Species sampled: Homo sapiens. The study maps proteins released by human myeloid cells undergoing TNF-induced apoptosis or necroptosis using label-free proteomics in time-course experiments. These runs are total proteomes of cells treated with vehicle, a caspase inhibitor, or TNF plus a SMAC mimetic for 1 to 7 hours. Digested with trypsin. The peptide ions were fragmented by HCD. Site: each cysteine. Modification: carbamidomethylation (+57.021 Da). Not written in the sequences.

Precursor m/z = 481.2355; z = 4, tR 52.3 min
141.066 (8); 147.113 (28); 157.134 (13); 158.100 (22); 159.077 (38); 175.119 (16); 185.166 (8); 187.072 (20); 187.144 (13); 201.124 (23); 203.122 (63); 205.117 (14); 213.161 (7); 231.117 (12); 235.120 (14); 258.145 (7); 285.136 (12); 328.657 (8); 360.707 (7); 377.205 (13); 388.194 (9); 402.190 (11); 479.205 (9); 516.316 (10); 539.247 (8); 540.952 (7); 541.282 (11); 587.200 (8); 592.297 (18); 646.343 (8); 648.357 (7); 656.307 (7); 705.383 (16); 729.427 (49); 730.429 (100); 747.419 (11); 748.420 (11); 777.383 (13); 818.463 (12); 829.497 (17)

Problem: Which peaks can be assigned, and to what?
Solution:
  147.113 y1+
  159.077 a2+
  187.072 b2+
  258.145 y2-H2O+
  377.205 y3+
  479.205 b8++
  540.952 y13+++
  541.282 y13+++ 13C
  592.297 y5+
  656.307 PHFHH internal
  705.383 y6+
  818.463 y7+

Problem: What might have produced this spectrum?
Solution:
1. DADPHFHHFLLSQTEK | very high

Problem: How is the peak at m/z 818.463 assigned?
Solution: Ion y7+ is the peak at m/z 818.463: the last 7 residues (LLSQTEK), charge 1+.

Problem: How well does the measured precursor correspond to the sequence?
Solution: The theoretical value, m/z 481.2352, yields a relative error of +0.5 ppm.

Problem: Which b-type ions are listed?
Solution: b2 and b8.

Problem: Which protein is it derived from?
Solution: Cytokine-like nuclear factor N-PAC (GLYR1, Q49A26), residues 212 to 227.